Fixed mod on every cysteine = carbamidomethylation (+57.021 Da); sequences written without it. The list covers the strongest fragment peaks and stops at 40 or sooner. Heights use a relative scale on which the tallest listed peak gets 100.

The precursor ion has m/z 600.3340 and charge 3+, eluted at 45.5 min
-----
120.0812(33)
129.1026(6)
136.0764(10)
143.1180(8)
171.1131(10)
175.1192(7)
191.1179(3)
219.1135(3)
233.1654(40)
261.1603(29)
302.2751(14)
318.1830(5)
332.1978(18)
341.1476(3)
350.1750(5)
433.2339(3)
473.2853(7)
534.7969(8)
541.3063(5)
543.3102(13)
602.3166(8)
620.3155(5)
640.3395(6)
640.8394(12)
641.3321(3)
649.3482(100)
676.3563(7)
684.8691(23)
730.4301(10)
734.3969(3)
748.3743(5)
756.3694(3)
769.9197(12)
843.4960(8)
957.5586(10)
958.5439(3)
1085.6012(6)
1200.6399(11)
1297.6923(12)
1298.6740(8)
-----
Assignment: LFAVAPN(deam)QNLKEQGLR
Match confidence: very strong
Also possible: none close
PTMs: deamidation on N7 | Calculated mass: 1797.9737 Da | Error: +3.6 ppm | Cleavages seen: 12 of 15 | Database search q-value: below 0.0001 | Organism: Homo sapiens | Precursor neutral mass: 1797.980 Da | Residues the ladder does not order: L1-F2, Q13-L15
Assignments: Imm-F = 120.0812 | internal-AV-CO = 143.1180 | internal-AV = 171.1131 | y1 = 175.1192 | internal-FA-CO = 191.1179 | internal-FA = 219.1135 | a2 = 233.1654 | b2 = 261.1603 | internal-FAV = 318.1830 | b3 = 332.1978 | internal-PN(deam)Q = 341.1476 | y4 = 473.2853 | y9-NH3²⁺ = 534.7969 | y9²⁺ = 543.3102 | y5 = 602.3166 | y11-H2O²⁺ = 640.3395 | y11-NH3²⁺ = 640.8394 | y11²⁺ = 649.3482 | y12-NH3²⁺ = 676.3563 | y12²⁺ = 684.8691 | y6 = 730.4301 | y13²⁺ = 734.3969 | y14²⁺ = 769.9197 | y7 = 843.4960 | y8 = 957.5586 | y9 = 1085.6012 | y10 = 1200.6399 | y11 = 1297.6923

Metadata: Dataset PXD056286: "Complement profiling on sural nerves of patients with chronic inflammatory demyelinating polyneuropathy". Sample species: Homo sapiens. Sample conditions: material: sural nerve. Protease: trypsin. Tandem mass spectra were obtained on Q Exactive HF by means of HCD fragmentation.